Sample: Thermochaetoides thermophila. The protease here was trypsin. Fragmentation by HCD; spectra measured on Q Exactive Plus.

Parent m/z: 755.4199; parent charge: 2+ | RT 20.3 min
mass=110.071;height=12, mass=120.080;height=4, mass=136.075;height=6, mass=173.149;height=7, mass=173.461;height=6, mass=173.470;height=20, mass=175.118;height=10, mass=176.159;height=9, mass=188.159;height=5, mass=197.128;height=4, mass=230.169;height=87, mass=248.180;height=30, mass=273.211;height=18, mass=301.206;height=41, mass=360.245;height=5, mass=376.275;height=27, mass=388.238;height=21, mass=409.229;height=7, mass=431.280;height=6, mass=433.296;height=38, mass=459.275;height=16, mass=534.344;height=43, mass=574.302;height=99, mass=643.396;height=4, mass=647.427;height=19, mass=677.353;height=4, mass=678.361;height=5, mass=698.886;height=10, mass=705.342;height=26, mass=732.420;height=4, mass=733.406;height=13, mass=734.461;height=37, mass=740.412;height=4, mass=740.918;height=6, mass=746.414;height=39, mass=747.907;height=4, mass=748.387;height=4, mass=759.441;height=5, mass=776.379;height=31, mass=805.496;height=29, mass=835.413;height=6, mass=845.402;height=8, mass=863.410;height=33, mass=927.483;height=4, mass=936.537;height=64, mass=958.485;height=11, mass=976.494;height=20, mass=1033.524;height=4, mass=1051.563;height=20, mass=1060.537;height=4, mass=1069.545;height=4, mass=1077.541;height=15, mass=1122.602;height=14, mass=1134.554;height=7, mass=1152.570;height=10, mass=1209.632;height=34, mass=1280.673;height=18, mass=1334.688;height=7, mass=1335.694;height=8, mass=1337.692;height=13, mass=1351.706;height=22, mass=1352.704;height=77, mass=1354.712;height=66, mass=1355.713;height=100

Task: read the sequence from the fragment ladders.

Taking the precursor at m/z 755.4199 with its charge of 2+, we get a neutral mass of 1508.825 Da.

The y-ion series, read from the C-terminus, with a start of 19.018 (water plus a proton):
y1 376.275: +357.257 = K(+229.16)
y2 433.296: +57.021 = G
y3 534.344: +101.048 = T
y4 647.427: +113.083 = L/I
y5 734.461: +87.034 = S
y6 805.496: +71.035 = A
y7 936.537: +131.041 = M
y8 1051.563: +115.026 = D
y9 1122.602: +71.039 = A
y10 1209.632: +87.030 = S
How far from the last y ion to MH+? 300.20 = A with the terminal +229.16

b series, N-terminal end first, starting from the mass of a proton (1.007):
b1 301.206: +300.199 = A with the terminal +229.16
b2 388.238: +87.032 = S
b3 459.275: +71.037 = A
b4 574.302: +115.027 = D
b5 705.342: +131.040 = M
b6 776.379: +71.037 = A
b7 863.410: +87.031 = S
b8 976.494: +113.084 = L/I
b9 1077.541: +101.047 = T
b10 1134.554: +57.013 = G
Gap between the last b ion and the whole peptide (MH+, less water): 357.27 = K(+229.16)

The matched peptide reads [+229.1629]-ASADMASLTGK[+229.1629] and has a calculated mass of 1508.827 Da. Note that the steps do not separate L from I.

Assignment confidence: confident
Peak annotations:
574.302,b(4)+
230.169,whole tag
936.537,y(7)+
534.344,y(3)+
301.206,b(1)+
746.414,precursor-H2O++
433.296,y(2)+
734.461,y(5)+
1209.632,y(10)+
863.410,b(7)+
776.379,b(6)+
805.496,y(6)+
376.275,y(1)+
705.342,b(5)+
388.238,b(2)+
976.494,b(8)+
1051.563,y(8)+
647.427,y(4)+
273.211,a(1)+
459.275,b(3)+
1077.541,b(9)+
1122.602,y(9)+
958.485,b(8)-H2O+
845.402,b(7)-H2O+
1134.554,b(10)+
835.413,a(7)+
431.280,a(3)+
360.245,a(2)+
748.387,a(6)+